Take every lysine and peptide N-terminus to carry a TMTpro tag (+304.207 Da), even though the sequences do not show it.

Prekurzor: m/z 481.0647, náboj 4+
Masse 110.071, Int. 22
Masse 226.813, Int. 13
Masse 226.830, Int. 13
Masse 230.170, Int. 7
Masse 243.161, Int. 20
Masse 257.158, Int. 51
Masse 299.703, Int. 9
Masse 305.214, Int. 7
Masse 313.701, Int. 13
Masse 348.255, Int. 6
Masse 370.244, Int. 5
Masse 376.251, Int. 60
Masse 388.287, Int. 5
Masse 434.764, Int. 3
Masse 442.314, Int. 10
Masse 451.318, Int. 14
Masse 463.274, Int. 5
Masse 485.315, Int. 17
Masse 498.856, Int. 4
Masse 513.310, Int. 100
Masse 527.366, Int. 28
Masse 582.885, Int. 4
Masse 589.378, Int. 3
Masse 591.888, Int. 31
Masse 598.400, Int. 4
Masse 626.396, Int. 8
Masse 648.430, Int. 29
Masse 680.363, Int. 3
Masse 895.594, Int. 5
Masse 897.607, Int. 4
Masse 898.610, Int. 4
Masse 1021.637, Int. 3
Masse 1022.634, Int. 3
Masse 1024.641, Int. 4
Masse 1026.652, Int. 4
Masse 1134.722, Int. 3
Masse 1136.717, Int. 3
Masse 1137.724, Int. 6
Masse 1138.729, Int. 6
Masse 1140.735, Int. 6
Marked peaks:
451.32 → y1+ +K
442.31 → y2++ +K
498.86 → y3++ +L
527.37 → y4++ +G
591.89 → y5++ +E
648.43 → y6++ +L
376.25 → b1+ +A
513.31 → b2+ +H
257.16 → b2++
626.40 → b3+ +I
313.70 → b3++
370.24 → b4++ +L
434.76 → b5++ +E
463.27 → b6++ +G
582.89 → y5-H2O++
348.26 → a1+
485.32 → a2+
598.40 → a3+
110.07 → imm H
305.21 → whole tag
Matches: {"AHILEGLKK": "confident, 99%"}
PTMs: only the fixed ones | Formula: C70[13C]21H156N16[15N]6O21 | Precursor mass error: -2.3 ppm | Bond coverage: 8 of 8 | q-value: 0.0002 | From protein: DNA gyrase subunit A (gyrA, Q6MRR7) | Location: 378-386 | Species: Bdellovibrio bacteriovorus | Measured neutral mass: 1920.230 Da | Stretches of unproven order: none

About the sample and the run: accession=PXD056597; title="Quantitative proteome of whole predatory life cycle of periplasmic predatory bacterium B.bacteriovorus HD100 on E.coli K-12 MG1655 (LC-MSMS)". The sample is from Bdellovibrio bacteriovorus HD100. The sample: strain: HD100 and K-12 MG1655; material: cell pellet; genotype: wild type; medium: Ca/HEPES buffer. The peptides come from proteins digested with trypsin. Acquisition was done on Orbitrap Fusion Lumos.